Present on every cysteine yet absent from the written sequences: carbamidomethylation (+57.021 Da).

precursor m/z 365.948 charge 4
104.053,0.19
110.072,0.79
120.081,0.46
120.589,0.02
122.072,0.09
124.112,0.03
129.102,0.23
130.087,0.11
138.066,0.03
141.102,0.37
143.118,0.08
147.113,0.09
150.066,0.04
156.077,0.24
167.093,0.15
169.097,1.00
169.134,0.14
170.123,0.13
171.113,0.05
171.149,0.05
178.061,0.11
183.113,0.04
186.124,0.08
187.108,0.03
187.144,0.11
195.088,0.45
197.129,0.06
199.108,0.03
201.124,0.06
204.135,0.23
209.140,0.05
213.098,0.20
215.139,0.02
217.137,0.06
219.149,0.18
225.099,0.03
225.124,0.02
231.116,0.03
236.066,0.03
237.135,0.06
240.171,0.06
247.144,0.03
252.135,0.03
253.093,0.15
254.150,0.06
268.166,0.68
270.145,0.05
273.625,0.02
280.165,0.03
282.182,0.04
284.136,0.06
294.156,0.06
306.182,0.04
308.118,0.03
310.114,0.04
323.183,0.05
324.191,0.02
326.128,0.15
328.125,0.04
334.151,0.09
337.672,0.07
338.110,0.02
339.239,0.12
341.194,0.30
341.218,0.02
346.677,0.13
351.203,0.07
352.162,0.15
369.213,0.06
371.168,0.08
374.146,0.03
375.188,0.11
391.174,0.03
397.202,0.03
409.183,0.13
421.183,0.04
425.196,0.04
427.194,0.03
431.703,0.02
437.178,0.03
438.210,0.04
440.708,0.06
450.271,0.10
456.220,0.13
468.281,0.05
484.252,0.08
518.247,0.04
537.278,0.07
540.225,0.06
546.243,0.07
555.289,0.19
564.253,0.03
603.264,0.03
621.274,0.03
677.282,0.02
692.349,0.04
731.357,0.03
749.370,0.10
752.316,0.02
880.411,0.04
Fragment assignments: y1 (147.113) | y2 (204.135) | y3 (341.194) | y4 (456.220) | y5 (555.289) | y6 (692.349) | y6++ (346.677) | y7 (749.370) | y7++ (375.188) | y8 (880.411) | y8++ (440.708) | b2 (169.097) | b3 (268.166) | b5 (468.281) | y1-H2O (129.102) | y1-NH3 (130.087) | y2-H2O (186.124) | y2-NH3 (187.108) | y3-H2O (323.183) | y4-H2O (438.210) | y5-H2O (537.278) | y6-H2O++ (337.672) | y7-H2O (731.357) | y8-H2O++ (431.703) | b5-H2O (450.271) | a2 (141.102) | a3 (240.171) | int. AV-CO (143.118) | int. GH-CO (167.093) | int. AV (171.113) | int. VT-H2O (183.113) | int. TI-CO (187.144) | int. GH (195.088) | int. TI-H2O (197.129) | int. VT (201.124) | int. HV-CO (209.140) | int. TI (215.139) | int. DH-CO (225.099) | int. HV (237.135) | int. DH (253.093) | int. GHV (294.156) | int. DHG (310.114) | int. MGH (326.128) | int. HVD (352.162) | int. GHVD (409.183) | int. MGHV (425.196) | immonium M (104.053) | immonium H (110.072)
Assignment: PAVVTIMGHVDHGK [98%]
Modified residues: none
Backbone bonds with an ion: 11 of 13
Protein's organism: Staphylococcus aureus

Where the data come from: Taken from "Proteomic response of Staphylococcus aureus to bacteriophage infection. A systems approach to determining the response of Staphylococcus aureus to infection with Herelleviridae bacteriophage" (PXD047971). Taxonomy: Staphylococcus aureus. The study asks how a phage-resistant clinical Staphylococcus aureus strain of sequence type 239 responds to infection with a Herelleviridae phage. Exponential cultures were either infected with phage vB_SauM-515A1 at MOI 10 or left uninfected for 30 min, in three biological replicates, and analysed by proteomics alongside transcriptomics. The sample: strain: SA191REV (sequence type 239); material: cells; medium: LB. Protease: trypsin. Tandem mass spectra were obtained on Q Exactive HF.